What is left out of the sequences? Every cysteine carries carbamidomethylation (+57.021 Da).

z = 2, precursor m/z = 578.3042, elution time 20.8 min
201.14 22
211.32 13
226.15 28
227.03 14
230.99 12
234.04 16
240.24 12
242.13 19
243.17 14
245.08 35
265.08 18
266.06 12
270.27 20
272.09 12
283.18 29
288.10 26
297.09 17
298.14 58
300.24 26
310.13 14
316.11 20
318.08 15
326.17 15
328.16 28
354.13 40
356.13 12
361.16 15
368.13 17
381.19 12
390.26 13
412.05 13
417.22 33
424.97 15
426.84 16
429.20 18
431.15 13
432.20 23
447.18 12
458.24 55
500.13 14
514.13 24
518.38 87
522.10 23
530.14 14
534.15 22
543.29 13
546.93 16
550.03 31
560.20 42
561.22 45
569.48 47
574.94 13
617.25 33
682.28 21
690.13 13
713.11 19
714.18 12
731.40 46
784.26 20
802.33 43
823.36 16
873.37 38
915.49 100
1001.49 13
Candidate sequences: unknown

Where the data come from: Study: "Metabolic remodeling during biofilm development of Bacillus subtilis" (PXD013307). Derived from Bacillus subtilis subsp. subtilis NCIB 3610 = ATCC 6051 = DSM 10. Experimental condition: strain: NCIB 3610; material: pellicle biofilm cells; time: 28 h. Proteins were subjected to digestion with trypsin. Method used for fragmentation: HCD. The fragment scans are low resolution (about ±0.5 m/z).